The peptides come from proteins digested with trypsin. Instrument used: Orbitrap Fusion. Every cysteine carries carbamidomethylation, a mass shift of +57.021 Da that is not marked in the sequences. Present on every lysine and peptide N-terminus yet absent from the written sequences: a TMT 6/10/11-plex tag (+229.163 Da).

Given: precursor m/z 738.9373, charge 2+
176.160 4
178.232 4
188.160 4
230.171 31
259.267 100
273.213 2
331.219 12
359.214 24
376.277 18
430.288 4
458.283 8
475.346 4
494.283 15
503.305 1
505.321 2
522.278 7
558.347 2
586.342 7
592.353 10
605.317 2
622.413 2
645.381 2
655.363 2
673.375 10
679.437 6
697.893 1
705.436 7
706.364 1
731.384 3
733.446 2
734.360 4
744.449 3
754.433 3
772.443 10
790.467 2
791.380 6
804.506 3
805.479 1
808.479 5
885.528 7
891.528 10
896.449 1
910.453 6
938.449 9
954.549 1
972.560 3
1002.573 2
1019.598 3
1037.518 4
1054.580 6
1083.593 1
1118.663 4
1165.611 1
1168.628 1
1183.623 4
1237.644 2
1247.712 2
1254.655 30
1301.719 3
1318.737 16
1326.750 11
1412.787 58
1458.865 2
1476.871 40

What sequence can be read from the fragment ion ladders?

The precursor at m/z 738.9373 with charge 2+ has a neutral mass of 1475.860 Da.

The y ions, taken from the C-terminus, build up from water plus a proton (19.018):
y1 376.277: +357.259 = K(+229.16)
y2 505.321: +129.044 = E
y3 592.353: +87.032 = S
y4 705.436: +113.083 = L/I
y5 804.506: +99.070 = V
y7 1019.598: +215.092 = a gap that may be N + T, or Q + S (this step gives no order)
y8 1118.663: +99.065 = V
Delta mass, final y ion to intact peptide (MH+): 358.20 = E with the terminal +229.16

b ions, from the N-terminus, starting at a proton (1.007):
b1 359.214: +358.207 = E with the terminal +229.16
b2 458.283: +99.069 = V
b3 586.342: +128.059 = Q
b4 673.375: +87.033 = S
b5 772.443: +99.068 = V
b6 885.528: +113.085 = L/I
b7 972.560: +87.032 = S
Final b -> MH+ less water: 486.30 = a gap that may be E + K(+229.16) (this step gives no order)

EVQSVISEK is the matched peptide, and its calculated mass is 1475.860 Da. Telling L from I takes more than these masses.

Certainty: near certain, 99%
Peaks accounted for:
- cleaved tag, 230.171
- a1, 331.219
- b1, 359.214
- y1, 376.277
- a2, 430.288
- b2, 458.283
- y2, 505.321
- a3, 558.347
- b3, 586.342
- y3, 592.353
- a4, 645.381
- b4-H2O, 655.363
- b4, 673.375
- y4, 705.436
- a5, 744.449
- b5-H2O, 754.433
- b5, 772.443
- y5, 804.506
- b6, 885.528
- b7-H2O, 954.549
- b7, 972.560
- y7-NH3, 1002.573
- y7, 1019.598
- b8-H2O, 1083.593
- y8, 1118.663
- p, 1476.871